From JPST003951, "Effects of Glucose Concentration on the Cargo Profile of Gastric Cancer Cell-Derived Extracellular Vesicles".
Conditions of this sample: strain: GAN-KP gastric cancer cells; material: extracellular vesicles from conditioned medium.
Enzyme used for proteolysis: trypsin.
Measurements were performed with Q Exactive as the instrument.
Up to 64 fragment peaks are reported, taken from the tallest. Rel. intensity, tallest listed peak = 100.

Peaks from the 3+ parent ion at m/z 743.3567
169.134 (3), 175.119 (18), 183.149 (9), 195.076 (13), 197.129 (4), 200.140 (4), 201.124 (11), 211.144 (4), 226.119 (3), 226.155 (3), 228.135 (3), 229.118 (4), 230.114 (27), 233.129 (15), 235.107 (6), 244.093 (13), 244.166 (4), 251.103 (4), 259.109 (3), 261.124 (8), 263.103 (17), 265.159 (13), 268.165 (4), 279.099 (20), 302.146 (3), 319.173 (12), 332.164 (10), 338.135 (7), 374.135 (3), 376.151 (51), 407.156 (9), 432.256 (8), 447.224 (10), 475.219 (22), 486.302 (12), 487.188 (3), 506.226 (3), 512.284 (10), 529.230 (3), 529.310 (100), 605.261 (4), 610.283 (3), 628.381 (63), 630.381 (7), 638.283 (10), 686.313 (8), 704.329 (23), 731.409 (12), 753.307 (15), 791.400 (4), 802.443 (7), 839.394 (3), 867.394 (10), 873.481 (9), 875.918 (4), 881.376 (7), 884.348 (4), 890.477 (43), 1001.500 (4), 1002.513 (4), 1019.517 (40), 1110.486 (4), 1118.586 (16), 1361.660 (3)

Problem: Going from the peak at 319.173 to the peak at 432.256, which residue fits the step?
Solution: Difference 113.083, in line with leucine or isoleucine (L/I) (residue mass 113.084).

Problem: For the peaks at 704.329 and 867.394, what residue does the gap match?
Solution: The spacing of 163.065 matches tyrosine (Y), whose residue mass is 163.063.

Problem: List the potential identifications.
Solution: TQPYDVYDQVEFDVPIGSR [0.99]

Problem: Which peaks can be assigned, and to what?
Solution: y1 (175.119); y3 (319.173); y4 (432.256); y5 (529.310); y5(2+) (265.159); y6 (628.381); y8 (890.477); y9 (1019.517); y10 (1118.586); y12 (1361.660); b2 (230.114); b5 (605.261); b6 (704.329); b7 (867.394); b9 (1110.486); y3-NH3 (302.146); y5-NH3 (512.284); y9-H2O (1001.500); b6-H2O (686.313); a7 (839.394); int. VP-CO (169.134); int. PI-CO (183.149); int. VP (197.129); int. QV-CO (200.140); int. VE-CO (201.124); int. PI (211.144); int. QP (226.119); int. QV (228.135); int. VE (229.118); int. PY-CO (233.129); int. FD-CO (235.107); int. DQ (244.093); int. YD-CO (251.103); int. PY (261.124); int. FD (263.103); int. PIG (268.165); int. YD (279.099); int. PYD (376.151); int. YDQ (407.156); int. PYDV (475.219); int. VYDQ (506.226); int. PYDVY (638.283); int. PYDVYD (753.307)

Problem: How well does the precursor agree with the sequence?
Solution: theoretical_mz=743.3551; error=+2.2 ppm.

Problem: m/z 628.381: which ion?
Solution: m/z 628.381, ion y6, the last 6 residues (VPIGSR), charge 1+.

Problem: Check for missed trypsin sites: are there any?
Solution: No missed cleavages.